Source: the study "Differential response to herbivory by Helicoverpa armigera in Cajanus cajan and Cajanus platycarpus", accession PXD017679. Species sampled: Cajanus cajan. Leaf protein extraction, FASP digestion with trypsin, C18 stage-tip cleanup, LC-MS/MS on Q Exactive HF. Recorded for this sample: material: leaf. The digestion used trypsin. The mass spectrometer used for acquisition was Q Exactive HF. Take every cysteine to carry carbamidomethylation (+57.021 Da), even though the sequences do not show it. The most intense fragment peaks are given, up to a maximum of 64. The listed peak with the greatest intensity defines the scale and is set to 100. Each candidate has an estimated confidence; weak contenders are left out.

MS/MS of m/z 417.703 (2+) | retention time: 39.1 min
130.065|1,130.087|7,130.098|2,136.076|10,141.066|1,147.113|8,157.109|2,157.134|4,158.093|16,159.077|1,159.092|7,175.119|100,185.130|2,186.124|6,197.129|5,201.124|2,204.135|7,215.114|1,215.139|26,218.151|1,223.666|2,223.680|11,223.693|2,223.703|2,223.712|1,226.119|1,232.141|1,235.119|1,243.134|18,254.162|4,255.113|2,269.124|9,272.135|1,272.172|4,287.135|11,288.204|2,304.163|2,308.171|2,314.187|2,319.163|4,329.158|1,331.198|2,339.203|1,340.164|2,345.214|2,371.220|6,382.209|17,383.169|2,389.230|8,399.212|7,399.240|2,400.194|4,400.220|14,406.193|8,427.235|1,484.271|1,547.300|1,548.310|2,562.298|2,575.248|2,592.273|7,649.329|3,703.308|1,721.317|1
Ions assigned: 147.11 [y1 +K] | 204.14 [y2 +G] | 319.16 [y3 +D] | 406.19 [y4 +S] | 592.27 [y5 +W] | 721.32 [y6 +E] | 243.13 [b2 +LE] | 130.09 [y1-NH3] | 186.12 [y2-H2O] | 575.25 [y5-NH3] | 703.31 [y6-H2O] | 215.14 [a2] | 159.09 [Imm-W]
Best candidate: LEWSDGK [high]
Mods: none
Calculated monoisotopic mass: 833.3919 Da
Explained intensity: 26%
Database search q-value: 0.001
Measured neutral mass: 833.391 Da
Stretches of unproven order: none